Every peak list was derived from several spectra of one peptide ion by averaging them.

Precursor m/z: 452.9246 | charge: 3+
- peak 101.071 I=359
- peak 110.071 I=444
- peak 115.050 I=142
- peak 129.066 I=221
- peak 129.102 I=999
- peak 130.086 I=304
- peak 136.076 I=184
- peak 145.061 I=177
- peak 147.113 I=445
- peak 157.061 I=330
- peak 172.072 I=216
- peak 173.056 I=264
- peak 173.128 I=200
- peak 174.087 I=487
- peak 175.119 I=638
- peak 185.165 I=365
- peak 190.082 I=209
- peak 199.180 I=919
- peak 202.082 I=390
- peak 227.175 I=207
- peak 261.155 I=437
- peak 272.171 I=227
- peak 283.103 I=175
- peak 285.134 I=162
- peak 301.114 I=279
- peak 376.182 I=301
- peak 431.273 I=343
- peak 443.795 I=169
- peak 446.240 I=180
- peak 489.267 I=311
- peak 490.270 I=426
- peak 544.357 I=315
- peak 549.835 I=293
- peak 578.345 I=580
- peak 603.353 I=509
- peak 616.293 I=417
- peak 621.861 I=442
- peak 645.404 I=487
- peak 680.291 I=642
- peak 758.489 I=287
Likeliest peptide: NSGPDKLTLQRK
Posterior probability: 99%
Protein: Translation initiation factor IF-2 (infB, P0A705); Residues: 53-64; Species: Escherichia coli
Ions assigned: y1 (147.113); y3 (431.273); y4 (544.357); y5 (645.404); y6 (758.489); y7^2+ (443.795); y9^2+ (549.835); y10^2+ (578.345); y11^2+ (621.861); b2 (202.082); y1-H2O (129.102); y1-NH3 (130.086); a2 (174.087); Q immonium (101.071)

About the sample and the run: Sample species: Escherichia coli. The fragmentation method was HCD.